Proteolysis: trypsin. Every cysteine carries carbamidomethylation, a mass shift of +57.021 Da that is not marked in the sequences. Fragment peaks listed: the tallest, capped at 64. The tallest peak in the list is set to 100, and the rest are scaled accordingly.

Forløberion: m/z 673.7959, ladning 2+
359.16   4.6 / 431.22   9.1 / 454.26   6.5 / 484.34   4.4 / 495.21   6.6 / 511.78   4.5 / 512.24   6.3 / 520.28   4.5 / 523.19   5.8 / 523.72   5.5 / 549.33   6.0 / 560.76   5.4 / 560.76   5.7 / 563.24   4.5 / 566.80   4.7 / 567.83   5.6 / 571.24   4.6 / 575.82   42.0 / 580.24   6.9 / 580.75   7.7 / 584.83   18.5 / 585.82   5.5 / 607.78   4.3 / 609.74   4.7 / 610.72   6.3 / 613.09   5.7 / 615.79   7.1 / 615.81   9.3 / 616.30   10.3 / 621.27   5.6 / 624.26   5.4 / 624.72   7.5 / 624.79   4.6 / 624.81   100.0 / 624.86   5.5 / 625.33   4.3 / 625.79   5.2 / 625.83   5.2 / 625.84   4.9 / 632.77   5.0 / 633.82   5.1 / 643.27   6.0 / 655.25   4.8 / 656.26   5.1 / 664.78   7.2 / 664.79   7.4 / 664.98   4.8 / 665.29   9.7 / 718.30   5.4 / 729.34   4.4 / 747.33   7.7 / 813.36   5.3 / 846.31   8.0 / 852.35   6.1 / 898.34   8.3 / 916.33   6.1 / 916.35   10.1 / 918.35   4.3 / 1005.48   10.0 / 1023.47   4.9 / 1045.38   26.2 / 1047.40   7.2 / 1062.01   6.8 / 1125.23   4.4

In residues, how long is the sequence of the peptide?
Its length is 10 residues.

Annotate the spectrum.
precursor-98^2 = 624.81 | b8 = 1005.48 | precursor-17^2 = 665.29 | precursor-18^2 = 664.79 | b4 = 454.26 | y8-98^2 = 512.24 | y9-98^2 = 560.76 | b5 = 621.27 | y8-98 = 1023.47 | y9^2 = 609.74 | y3-98 = 359.16

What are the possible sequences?
KPIDS(ph)LRDS(ph)R - 0.98